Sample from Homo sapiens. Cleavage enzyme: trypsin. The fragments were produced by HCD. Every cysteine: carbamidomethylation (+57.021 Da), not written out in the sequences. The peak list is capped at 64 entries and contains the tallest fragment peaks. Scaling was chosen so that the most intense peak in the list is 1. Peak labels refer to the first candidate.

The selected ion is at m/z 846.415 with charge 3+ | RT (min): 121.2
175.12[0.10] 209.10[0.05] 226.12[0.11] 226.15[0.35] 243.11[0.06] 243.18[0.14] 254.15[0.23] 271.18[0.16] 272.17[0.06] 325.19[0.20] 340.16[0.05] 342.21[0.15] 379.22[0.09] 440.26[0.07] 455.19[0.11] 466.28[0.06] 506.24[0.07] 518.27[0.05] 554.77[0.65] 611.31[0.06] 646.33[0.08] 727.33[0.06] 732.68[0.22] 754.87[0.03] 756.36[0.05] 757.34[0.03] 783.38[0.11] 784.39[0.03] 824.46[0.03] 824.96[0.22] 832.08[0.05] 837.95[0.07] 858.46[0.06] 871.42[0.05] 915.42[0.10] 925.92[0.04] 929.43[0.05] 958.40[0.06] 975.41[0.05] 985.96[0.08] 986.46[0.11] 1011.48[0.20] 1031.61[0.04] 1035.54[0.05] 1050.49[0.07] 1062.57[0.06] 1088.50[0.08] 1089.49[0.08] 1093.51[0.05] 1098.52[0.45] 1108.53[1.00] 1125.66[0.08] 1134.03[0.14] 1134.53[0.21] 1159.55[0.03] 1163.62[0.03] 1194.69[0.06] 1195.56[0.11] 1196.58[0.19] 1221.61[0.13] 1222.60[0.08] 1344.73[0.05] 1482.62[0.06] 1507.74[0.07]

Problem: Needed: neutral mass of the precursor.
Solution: Subtract 1.00728 from the m/z and multiply the result by 3: 2536.223 Da.

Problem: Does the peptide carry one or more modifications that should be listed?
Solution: Yes, the peptide has carbamylation on the N-terminus.

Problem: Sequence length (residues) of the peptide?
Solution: Length: 22 residues.

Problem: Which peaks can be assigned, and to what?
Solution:
- y1, 175.12
- y4, 518.27
- y5, 646.33
- y6, 783.38
- y8, 1011.48
- y8++, 506.24
- y9, 1108.53
- y9++, 554.77
- y10, 1221.61
- y10++, 611.31
- y13, 1507.74
- y15++, 871.42
- y17++, 985.96
- y19++, 1098.52
- y19+++, 732.68
- y20++, 1134.03
- y20+++, 756.36
- b2, 271.18
- b3, 342.21
- b2-NH3, 254.15
- b3-NH3, 325.19
- b14-H2O++, 754.87
- a2, 243.18
- int(PQ), 226.12
- int(QN), 243.11
- int(PQN), 340.16
- int(PQND), 455.19
- y17++ isotope, 986.46
- y20++ isotope, 1134.53

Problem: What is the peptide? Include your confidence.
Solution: (+43.01)-KVAPQNDSFGTQLPPMHQQQSR, 0.98